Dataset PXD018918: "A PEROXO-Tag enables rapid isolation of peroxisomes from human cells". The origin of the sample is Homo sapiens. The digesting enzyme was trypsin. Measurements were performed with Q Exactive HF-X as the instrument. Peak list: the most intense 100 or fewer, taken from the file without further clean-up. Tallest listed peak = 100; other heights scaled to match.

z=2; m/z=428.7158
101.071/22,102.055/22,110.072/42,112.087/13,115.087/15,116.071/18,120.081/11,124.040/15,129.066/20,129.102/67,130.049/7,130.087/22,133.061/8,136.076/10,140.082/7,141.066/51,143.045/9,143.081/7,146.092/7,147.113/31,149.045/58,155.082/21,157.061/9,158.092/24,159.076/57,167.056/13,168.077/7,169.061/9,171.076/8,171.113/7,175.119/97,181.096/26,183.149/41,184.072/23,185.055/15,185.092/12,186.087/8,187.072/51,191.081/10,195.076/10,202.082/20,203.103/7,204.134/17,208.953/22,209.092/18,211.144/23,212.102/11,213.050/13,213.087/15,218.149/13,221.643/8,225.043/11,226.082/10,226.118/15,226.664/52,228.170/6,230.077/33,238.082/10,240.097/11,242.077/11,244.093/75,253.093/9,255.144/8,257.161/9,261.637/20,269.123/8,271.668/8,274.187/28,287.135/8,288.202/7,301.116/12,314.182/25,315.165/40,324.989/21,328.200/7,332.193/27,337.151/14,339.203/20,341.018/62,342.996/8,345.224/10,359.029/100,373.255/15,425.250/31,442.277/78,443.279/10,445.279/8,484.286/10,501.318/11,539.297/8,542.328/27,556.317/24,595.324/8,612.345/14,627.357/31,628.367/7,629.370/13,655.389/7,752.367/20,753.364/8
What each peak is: 175.119 y1 +R; 288.202 y2 +I; 345.224 y3 +G; 442.277 y4 +P; 221.643 y4²⁺; 556.317 y5 +N; 627.357 y6 +A; 314.182 y6²⁺; 230.077 b2 +ND; 301.116 b3 +A; 158.092 y1-NH3; 328.200 y3-NH3; 425.250 y4-NH3; 539.297 y5-NH3; 213.050 b2-NH3; 202.082 a2; 269.123 internal NPG; 112.087 imm(R-NH3); 443.279 y4 13C
Plausible peptides:
1) NDANPGIR (confidence 99%)
Precursor mass error: -3.3 ppm | Bond coverage: 6 of 7